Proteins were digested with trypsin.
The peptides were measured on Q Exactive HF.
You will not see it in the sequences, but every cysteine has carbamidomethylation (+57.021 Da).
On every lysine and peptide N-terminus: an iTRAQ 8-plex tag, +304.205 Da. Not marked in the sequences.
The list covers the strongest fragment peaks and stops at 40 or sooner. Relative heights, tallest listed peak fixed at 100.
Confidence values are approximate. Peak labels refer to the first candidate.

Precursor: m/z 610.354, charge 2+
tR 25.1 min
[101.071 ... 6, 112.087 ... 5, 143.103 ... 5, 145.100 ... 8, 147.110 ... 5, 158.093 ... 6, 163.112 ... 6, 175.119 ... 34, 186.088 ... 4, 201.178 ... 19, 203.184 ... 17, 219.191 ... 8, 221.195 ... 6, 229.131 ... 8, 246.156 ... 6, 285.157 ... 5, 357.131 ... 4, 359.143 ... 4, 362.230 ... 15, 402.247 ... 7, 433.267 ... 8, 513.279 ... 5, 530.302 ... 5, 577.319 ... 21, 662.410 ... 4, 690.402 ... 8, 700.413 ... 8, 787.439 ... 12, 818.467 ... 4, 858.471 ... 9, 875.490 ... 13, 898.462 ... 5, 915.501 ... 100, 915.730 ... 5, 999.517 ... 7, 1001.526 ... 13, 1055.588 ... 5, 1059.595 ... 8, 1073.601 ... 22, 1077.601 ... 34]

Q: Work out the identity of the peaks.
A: 175.119 -> y1, 246.156 -> y2, 402.247 -> y4, 530.302 -> y5, 700.413 -> y7, 787.439 -> y8, 858.471 -> y9, 362.230 -> b1, 433.267 -> b2, 577.319 -> b4, 690.402 -> b5, 818.467 -> b6, 875.490 -> b7, 158.093 -> y1-NH3, 229.131 -> y2-NH3, 513.279 -> y5-NH3, 662.410 -> a5, 285.157 -> QGV internal, 101.071 -> imm(Q), 112.087 -> imm(R-NH3)

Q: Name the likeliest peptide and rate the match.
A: GASGIQGVAR 0.99